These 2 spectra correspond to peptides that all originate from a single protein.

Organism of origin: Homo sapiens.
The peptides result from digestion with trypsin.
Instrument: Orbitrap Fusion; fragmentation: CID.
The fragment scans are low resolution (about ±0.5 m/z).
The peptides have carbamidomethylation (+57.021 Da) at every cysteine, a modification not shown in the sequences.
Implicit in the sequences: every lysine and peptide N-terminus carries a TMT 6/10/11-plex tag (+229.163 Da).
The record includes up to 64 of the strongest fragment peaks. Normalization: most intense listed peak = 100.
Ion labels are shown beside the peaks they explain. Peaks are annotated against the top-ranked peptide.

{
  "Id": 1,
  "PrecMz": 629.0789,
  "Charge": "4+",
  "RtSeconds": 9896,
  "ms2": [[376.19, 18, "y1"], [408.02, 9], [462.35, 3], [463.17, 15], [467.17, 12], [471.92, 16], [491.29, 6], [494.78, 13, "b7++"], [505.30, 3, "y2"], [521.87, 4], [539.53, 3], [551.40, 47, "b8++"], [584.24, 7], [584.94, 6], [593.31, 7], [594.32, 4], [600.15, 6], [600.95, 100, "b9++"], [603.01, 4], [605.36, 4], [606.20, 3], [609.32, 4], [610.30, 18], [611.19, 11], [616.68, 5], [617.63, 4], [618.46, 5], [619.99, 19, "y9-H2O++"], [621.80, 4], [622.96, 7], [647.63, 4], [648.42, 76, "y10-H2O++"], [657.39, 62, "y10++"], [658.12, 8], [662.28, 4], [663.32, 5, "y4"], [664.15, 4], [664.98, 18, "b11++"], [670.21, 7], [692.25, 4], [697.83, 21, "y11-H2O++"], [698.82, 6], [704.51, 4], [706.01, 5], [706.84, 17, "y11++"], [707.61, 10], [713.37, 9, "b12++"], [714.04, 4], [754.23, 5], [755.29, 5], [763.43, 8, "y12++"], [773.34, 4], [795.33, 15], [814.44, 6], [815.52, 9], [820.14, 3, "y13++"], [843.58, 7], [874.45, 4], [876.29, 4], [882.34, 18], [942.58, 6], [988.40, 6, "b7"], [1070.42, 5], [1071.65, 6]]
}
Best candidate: DSNTDILLVGAPMYMGTEK, 99%

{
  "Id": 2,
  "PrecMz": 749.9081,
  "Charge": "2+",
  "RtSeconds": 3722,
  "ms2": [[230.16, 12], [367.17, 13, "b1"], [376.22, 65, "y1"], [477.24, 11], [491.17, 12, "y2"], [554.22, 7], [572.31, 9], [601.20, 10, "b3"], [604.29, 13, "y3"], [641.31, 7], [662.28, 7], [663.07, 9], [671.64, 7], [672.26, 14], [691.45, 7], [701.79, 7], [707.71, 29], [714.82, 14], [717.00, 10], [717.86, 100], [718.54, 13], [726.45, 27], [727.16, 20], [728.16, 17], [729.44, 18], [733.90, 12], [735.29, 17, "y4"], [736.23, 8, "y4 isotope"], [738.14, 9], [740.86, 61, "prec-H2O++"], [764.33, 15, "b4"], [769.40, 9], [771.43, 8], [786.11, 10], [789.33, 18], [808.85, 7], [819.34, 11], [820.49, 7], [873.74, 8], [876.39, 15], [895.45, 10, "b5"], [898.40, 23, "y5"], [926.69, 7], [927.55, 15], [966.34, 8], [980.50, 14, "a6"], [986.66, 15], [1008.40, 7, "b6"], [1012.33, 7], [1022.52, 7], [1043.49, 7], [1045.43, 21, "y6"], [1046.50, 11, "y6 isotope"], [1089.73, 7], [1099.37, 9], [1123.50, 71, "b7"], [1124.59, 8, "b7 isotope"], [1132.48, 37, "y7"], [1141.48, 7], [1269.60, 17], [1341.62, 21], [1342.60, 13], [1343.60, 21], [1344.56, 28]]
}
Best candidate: HSFYMLDK, 99%

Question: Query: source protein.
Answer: Integrin alpha-1 (ITGA1, P56199).

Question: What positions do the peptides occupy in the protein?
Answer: DSNTDILLVGAPMYMGTEK (502-520), HSFYMLDK (759-766).

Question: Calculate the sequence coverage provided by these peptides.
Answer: Covered residues: 27/1179 (2%).